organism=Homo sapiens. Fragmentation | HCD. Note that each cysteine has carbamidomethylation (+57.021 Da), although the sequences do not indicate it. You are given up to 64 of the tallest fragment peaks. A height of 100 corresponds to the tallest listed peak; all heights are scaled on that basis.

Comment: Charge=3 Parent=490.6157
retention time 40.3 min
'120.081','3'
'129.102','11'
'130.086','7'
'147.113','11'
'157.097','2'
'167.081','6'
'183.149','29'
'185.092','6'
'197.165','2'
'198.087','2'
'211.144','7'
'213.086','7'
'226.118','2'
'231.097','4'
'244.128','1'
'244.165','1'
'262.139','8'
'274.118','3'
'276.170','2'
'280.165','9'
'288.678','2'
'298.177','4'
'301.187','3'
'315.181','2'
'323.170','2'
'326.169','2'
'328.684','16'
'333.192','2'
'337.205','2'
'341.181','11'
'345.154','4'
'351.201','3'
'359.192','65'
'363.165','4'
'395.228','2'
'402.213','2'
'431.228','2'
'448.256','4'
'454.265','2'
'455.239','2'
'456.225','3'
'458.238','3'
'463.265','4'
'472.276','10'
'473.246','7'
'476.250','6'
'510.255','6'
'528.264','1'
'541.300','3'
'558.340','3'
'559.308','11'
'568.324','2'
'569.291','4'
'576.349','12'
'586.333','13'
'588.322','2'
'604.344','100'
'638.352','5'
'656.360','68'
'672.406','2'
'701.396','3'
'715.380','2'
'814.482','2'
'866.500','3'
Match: KFGSAIPIPSLPDK - confident
Calculated monoisotopic mass: 1468.8290 Da | Mass error: -2.5 ppm | Matched intensity: 88% | Residues whose order the peaks leave open: K1-F2, S4-I6
Peaks accounted for: 120.08 (F immonium), 129.10 (y1-H2O), 130.09 (y1-NH3), 147.11 (y1), 157.10 (int(PS-CO)), 167.08 (int(PS-H2O)), 183.15 (int(IP-CO)), 185.09 (int(PS)), 211.14 (int(IP)), 213.09 (int(PD)), 244.13 (y2-H2O), 262.14 (y2), 276.17 (b2), 280.17 (int(IPS-H2O)), 298.18 (int(IPS)), 315.18 (b3-H2O), 326.17 (int(LPD)), 328.68 (y6 2+), 333.19 (b3), 341.18 (y3-H2O), 351.20 (b7 2+), 359.19 (y3), 363.17 (int(FGSA)), 395.23 (int(PIPS)), 402.21 (b4-H2O), 454.27 (y4-H2O), 472.28 (y4), 473.25 (b5-H2O), 510.26 (int(PSLPD)), 541.30 (y5-H2O), 559.31 (y5), 576.35 (a6), 586.33 (b6-H2O), 604.34 (b6), 638.35 (y6-H2O), 656.36 (y6), 701.40 (b7), 814.48 (b8), 866.50 (y8)